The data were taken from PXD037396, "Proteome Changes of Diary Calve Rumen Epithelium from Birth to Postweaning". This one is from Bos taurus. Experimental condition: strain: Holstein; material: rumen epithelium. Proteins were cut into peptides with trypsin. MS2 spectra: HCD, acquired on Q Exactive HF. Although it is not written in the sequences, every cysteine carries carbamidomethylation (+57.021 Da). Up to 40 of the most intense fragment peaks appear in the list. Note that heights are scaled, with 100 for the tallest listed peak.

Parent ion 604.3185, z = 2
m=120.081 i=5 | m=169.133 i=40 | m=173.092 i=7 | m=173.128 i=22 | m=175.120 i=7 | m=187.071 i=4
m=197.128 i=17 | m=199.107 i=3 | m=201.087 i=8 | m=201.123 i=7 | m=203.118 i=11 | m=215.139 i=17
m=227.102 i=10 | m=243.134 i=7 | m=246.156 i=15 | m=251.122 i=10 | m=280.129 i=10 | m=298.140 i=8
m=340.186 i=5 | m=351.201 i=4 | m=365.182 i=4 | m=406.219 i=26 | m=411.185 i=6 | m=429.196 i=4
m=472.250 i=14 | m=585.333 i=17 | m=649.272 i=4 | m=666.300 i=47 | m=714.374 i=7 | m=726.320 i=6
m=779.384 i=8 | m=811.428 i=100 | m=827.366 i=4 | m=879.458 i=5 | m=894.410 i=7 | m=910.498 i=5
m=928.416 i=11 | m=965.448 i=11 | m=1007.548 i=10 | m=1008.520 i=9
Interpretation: EAPVPELPEAR - 99%
Chemical formula: C53H86N14O18 | Precursor error: -1.7 ppm | Explained intensity: 64% | Bond coverage: 8 of 10 | Protein: Ladinin 1 (LAD1, A0A3S5ZP82) | Organism: Bos taurus
Identified fragments: 169.133 (internal PV-CO) | 173.092 (a2) | 175.120 (y1) | 197.128 (internal PV) | 199.107 (internal PE-CO) | 201.087 (b2) | 215.139 (internal EL-CO) | 227.102 (internal PE) | 243.134 (internal EL) | 246.156 (y2) | 280.129 (b3-H2O) | 298.140 (b3) | 340.186 (internal PEL) | 406.219 (y7++) | 472.250 (y4) | 585.333 (y5) | 714.374 (y6) | 811.428 (y7) | 910.498 (y8) | 1007.548 (y9)